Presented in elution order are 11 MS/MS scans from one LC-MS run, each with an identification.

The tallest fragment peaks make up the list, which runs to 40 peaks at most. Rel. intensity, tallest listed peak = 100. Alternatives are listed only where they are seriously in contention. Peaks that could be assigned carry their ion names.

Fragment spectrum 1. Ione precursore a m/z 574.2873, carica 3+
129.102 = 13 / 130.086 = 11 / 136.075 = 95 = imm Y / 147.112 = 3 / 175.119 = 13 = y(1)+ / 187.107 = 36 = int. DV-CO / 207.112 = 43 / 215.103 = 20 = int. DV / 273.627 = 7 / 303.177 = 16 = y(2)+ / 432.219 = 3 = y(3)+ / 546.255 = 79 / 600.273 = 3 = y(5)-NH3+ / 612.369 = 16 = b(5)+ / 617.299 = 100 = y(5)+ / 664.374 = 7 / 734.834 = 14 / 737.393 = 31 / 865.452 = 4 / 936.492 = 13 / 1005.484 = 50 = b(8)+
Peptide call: KQLLEYDDVANEQR 0.99
Organism: Pseudomonas putida
Measured neutral mass: 1719.840 Da

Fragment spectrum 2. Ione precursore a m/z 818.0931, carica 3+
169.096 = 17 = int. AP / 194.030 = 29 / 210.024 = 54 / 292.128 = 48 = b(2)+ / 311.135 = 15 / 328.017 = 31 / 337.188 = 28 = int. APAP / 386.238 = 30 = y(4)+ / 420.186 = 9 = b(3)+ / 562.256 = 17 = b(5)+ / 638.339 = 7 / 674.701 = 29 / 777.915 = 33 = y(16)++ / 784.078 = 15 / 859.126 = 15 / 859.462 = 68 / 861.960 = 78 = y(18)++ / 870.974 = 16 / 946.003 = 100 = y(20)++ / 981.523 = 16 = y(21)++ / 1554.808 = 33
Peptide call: YQQAAPAPAPASMVAVQDAKAPAAK 0.90
Organism: Pseudomonas putida
Measured neutral mass: 2451.257 Da

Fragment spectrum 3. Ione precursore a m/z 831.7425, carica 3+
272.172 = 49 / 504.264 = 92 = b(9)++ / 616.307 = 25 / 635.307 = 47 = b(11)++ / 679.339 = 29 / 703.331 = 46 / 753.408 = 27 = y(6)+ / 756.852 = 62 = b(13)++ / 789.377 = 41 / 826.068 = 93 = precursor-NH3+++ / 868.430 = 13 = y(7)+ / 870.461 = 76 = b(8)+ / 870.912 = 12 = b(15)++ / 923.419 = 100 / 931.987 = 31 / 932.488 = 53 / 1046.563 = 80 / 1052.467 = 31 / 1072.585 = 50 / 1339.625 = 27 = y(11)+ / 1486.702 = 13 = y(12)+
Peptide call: RAVVC(+57.02)NIGHFDNEIDTAFMRK 0.90
Organism: Pseudomonas putida
Measured neutral mass: 2492.206 Da

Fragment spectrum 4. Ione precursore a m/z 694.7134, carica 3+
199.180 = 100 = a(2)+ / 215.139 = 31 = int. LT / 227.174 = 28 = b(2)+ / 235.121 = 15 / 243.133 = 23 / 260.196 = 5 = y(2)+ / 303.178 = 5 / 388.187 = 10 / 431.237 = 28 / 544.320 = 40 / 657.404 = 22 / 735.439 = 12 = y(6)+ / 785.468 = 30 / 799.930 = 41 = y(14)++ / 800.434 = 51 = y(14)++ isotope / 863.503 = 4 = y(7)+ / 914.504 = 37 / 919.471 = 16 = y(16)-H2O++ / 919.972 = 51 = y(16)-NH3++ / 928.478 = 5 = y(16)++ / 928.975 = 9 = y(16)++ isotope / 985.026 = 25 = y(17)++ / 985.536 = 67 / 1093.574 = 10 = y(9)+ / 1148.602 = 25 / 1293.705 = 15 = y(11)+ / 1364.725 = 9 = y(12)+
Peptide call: ILQEPHASLTEQYQALLK 0.99
Organism: Pseudomonas putida
Measured neutral mass: 2081.118 Da

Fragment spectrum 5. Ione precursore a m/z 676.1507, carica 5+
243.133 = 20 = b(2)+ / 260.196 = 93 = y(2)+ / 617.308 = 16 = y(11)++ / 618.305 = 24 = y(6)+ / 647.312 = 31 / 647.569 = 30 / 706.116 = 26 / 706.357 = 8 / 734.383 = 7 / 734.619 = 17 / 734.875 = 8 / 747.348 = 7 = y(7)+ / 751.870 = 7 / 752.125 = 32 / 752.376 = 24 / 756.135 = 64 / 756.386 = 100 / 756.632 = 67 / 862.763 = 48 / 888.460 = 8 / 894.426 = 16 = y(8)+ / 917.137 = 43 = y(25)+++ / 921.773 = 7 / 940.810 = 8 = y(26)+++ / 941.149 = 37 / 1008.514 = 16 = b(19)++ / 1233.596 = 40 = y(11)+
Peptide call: ELISNASDAADKLRFEALAKPELFEGDADLK 0.90
Organism: Pseudomonas putida
Measured neutral mass: 3375.717 Da

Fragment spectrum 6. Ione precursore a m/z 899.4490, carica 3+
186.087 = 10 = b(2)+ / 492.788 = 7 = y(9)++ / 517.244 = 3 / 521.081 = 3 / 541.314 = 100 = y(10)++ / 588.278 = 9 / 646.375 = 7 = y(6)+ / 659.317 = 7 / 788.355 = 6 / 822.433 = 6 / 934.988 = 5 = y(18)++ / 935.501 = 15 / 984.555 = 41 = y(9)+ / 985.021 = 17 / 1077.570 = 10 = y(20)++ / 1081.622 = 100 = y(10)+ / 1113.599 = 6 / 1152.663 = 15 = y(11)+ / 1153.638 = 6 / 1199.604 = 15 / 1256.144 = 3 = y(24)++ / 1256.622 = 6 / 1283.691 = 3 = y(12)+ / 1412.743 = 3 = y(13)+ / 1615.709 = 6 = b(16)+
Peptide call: ANNGDAWVEAAGKEMAPPQISAEVLK 0.90
Organism: Pseudomonas putida
Measured neutral mass: 2695.325 Da

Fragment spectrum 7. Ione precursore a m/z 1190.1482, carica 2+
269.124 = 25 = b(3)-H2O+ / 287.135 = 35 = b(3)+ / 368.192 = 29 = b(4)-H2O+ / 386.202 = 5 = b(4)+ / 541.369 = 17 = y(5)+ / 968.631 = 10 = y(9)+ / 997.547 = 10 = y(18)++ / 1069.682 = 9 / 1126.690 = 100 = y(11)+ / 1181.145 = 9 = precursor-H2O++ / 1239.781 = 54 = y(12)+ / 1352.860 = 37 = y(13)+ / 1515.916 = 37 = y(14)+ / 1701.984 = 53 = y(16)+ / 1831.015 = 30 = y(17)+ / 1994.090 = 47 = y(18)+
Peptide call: ANTVYEGEYLLGTSIARPLIAK 0.99
Organism: Pseudomonas putida
Measured neutral mass: 2378.282 Da

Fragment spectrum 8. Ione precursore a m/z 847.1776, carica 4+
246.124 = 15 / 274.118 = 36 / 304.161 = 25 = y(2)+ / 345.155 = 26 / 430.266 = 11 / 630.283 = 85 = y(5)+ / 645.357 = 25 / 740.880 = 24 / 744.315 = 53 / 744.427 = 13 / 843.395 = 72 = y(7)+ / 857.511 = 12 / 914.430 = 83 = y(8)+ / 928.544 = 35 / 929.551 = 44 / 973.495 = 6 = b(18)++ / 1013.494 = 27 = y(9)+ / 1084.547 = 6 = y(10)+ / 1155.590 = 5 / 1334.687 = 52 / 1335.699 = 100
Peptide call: TAEGQDYLVVATTRPETLLGDAAVAVNPNDER 0.90
Organism: Pseudomonas putida
Measured neutral mass: 3384.681 Da

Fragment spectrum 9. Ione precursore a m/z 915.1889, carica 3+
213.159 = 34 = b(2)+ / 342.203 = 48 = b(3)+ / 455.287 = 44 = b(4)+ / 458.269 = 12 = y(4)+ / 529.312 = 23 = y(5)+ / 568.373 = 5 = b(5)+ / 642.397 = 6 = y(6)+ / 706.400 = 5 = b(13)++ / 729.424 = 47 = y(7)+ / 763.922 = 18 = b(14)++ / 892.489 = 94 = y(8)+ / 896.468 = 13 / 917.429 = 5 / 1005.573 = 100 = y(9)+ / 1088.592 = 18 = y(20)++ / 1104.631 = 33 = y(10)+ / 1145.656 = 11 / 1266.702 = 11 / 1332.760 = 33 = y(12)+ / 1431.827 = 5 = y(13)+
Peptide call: VIELIKNEMGGKVDLVIYSLASPVR 0.99
Organism: Pseudomonas putida
Measured neutral mass: 2742.545 Da

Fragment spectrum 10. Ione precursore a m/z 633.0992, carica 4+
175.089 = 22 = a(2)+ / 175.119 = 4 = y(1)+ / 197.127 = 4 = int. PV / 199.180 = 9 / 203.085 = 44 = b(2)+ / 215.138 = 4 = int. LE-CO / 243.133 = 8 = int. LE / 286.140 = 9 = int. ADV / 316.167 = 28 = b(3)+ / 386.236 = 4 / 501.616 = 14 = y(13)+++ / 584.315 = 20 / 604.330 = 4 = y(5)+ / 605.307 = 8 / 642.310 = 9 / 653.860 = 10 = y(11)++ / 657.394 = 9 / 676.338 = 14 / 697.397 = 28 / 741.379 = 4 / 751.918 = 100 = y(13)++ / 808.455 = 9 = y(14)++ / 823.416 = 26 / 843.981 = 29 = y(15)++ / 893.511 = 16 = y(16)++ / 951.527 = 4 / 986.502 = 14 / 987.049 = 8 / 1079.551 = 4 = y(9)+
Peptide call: MALLEADVALPVVKDFVNSVKDR 0.90
Organism: Pseudomonas putida
Measured neutral mass: 2528.368 Da

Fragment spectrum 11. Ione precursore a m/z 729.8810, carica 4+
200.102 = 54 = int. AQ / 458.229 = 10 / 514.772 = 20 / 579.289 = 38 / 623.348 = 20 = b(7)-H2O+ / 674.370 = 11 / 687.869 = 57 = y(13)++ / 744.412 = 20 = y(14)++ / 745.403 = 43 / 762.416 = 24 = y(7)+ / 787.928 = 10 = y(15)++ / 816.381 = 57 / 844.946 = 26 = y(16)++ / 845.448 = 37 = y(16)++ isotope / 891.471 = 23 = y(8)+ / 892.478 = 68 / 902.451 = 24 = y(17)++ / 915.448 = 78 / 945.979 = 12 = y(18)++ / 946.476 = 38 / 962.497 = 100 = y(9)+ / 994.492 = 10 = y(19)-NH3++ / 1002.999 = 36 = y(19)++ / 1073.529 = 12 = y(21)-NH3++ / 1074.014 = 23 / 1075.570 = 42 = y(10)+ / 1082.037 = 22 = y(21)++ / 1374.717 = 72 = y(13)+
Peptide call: AIAQVGTISANSDNSIGEIIAEAMEKVGK 0.90
Organism: Pseudomonas putida
Measured neutral mass: 2915.495 Da

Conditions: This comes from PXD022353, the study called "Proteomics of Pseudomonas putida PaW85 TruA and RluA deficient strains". In terms of species, the sample is from Pseudomonas putida KT2440. Experimental condition: strain: PaW85 (KT2440 isogenic); material: whole cells; genotype: rluA deletion; medium: M9 glucose + casamino acids; time: mid-log phase. Proteins were subjected to digestion with trypsin. For these measurements the instrument was LTQ Orbitrap XL.